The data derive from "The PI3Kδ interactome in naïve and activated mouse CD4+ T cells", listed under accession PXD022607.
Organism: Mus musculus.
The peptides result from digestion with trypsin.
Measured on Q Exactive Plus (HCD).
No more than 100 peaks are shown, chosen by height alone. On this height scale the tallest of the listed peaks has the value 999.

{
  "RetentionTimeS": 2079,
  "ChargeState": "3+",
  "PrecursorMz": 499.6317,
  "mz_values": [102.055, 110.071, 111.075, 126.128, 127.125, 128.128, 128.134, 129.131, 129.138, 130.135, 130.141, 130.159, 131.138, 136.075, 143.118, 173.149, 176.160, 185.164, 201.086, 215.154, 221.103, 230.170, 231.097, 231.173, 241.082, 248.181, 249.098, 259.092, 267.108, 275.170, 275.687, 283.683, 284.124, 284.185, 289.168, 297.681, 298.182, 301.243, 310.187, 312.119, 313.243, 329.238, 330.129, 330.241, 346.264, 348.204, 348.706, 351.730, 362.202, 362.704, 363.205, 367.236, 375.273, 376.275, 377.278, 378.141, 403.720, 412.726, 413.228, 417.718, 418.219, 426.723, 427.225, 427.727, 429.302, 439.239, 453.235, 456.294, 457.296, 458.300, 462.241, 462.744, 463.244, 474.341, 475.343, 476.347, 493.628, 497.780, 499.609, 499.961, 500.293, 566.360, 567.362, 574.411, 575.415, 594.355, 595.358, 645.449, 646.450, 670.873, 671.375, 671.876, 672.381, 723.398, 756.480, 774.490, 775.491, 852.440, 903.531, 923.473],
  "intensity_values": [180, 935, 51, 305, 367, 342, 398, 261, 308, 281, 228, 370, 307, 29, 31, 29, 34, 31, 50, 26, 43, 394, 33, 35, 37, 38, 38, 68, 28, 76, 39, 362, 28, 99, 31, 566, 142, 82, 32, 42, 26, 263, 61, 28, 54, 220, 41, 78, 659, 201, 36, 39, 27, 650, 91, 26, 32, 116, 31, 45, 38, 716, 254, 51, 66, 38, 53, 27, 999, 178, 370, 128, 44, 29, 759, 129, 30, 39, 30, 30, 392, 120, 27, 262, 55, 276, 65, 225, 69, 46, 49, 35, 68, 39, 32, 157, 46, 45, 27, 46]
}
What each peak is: 376.28 y1 +K[TMT6plex], 475.34 y2 +V, 574.41 y3 +V, 645.45 y4 +A, 774.49 y5 +E, 903.53 y6 +E, 329.24 b1 +[TMT6plex]-V, 457.30 b2 +Q, 594.36 b3 +H, 297.68 b3++, 723.40 b4 +E, 362.20 b4++, 852.44 b5 +E, 426.72 b5++, 923.47 b6 +A, 462.24 b6++, 756.48 y5-H2O, 289.17 b3-NH3++, 417.72 b5-H2O++, 453.24 b6-H2O++, 301.24 a1, 429.30 a2, 566.36 a3, 493.63 precursor-H2O+++, 201.09 int EA, 231.10 int EE-CO, 241.08 int EE-H2O, 249.10 int HE-H2O, 259.09 int EE, 267.11 int HE, 312.12 int EEA-H2O, 330.13 int EEA, 102.06 immonium E, 110.07 immonium H, 230.17 whole tag, 126.13 reporter, 127.13 reporter, 128.13 reporter, 128.13 reporter, 129.13 reporter, 129.14 reporter, 130.14 reporter, 130.14 reporter, 131.14 reporter, 111.08 immonium H iso1, 231.17 whole tag iso1, 298.18 b3++ iso1, 330.24 b1 iso1, 362.70 b4++ iso1, 363.21 b4++ iso2, 377.28 y1 iso1, 418.22 b5-H2O++ iso1, 427.23 b5++ iso1, 427.73 b5++ iso2, 458.30 b2 iso1, 462.74 b6++ iso1, 463.24 b6++ iso2, 476.35 y2 iso1, 567.36 a3 iso1, 575.42 y3 iso1, 595.36 b3 iso1, 646.45 y4 iso1, 775.49 y5 iso1
Top candidate: [TMT6plex]-VQHEEAVVK[TMT6plex] (confidence 0.99)
Modifications: a TMT 6/10/11-plex tag on the N-terminus and a TMT 6/10/11-plex tag on K9; Chemical formula: C61[13C]8H115N15[15N]2O19; Monoisotopic mass: 1495.8764 Da; Bonds covered: 8 of 8; Precursor neutral mass: 1495.873 Da